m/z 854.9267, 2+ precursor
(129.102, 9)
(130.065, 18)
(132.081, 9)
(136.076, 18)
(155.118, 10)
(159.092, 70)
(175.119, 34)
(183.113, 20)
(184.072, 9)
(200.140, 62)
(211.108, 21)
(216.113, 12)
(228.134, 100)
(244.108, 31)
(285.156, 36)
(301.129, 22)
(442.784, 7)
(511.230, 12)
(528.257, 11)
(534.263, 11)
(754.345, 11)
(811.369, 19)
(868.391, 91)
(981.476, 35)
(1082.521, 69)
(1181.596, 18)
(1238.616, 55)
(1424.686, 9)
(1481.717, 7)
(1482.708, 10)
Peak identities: immonium Y 136.076; immonium W 159.092; y1 175.119; a2 200.140; b2-NH3 211.108; int. GW-CO 216.113; b2 228.134; int. GW 244.108; b3 285.156; int. GWG 301.129; b5-NH3 511.230; b5 528.257; y5 534.263; y7 754.345; y8 811.369; y9 868.391; y10 981.476; y11 1082.521; y12 1181.596; y13 1238.616; y14 1424.686; y15 1481.717; y15 iso1 1482.708
Peptide matches:
  NLGWGVTLGGGYSNSAR (confidence 0.99)
Modified residues: none
Precursor error: +3.5 ppm
Bonds covered: 11 of 16
Observed mass: 1707.839 Da

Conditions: Cleaved with trypsin. MS instrument: Q Exactive.